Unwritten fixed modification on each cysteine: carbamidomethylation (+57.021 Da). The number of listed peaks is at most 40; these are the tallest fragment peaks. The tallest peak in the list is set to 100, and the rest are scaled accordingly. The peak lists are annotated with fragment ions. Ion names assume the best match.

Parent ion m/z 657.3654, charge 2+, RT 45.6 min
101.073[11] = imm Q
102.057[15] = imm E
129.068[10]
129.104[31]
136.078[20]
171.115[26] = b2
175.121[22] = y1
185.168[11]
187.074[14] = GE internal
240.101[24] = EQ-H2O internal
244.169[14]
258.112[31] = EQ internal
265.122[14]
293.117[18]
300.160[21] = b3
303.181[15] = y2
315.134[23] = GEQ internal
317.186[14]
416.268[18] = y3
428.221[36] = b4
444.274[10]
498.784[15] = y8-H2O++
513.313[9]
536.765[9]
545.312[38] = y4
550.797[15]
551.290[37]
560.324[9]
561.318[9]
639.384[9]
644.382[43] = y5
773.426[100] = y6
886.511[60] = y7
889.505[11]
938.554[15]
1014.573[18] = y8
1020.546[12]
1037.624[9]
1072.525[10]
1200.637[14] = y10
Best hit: LGEQIEVEIQR
Match confidence: 0.99
Runners-up: none close
Modifications: none
Formula: C56H96N16O20
Precursor error: +13.4 ppm
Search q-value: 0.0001

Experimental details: The sample: material: bacterial cells; medium: meat simulation medium; time: exponential growth phase. The digestion used trypsin. Acquisition: HCD on Q Exactive HF-X.